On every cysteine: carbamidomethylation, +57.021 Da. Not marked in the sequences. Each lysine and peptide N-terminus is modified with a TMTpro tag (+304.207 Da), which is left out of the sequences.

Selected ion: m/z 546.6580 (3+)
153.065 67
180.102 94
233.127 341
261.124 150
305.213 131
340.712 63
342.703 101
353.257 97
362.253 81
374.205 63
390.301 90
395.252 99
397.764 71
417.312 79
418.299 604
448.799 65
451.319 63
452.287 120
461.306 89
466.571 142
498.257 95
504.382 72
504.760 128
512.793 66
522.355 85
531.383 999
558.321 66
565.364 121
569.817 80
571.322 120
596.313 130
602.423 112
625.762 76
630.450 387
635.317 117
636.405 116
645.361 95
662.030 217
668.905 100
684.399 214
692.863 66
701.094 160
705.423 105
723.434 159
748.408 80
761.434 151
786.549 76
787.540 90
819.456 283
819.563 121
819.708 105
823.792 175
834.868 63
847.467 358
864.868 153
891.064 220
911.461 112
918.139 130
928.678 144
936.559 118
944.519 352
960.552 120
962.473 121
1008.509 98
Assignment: LLVPYLM(+15.99)EAIR
How sure: 0.99
PTMs: oxidation on M7; Chemical formula: C70[13C]7H129N15[15N]2O19S; Calculated mass: 1636.9547 Da; Error: -1.5 ppm; Explained intensity: 40%; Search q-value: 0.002; Protein match: Hydroxyacyl-coenzyme A dehydrogenase, mitochondrial (HADH, Q16836); Residues: 222-232; Protein's organism: Homo sapiens; Order not fixed by the main ion series: M7-R11
Assignments: whole tag 305.21, internal-PYL 374.21, a1 390.30, b1 418.30, y8²⁺ 504.76, b2 531.38, y5-CH4SO 571.32, b3 630.45, y5 635.32, y6-CH4SO 684.40, y6 748.41, y7-CH4SO 847.47, y7 911.46, y8-CH4SO 944.52, y8 1008.51

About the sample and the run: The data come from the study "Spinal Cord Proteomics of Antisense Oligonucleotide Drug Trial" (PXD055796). Organism of origin: Homo sapiens. Sample conditions: run type: fraction series; material: spinal cord tissue; extract: high-pH reversed-phase peptide fraction; fraction: 43. Enzymatic digestion was performed using trypsin. Tandem mass spectra were obtained on Orbitrap Astral by means of HCD fragmentation.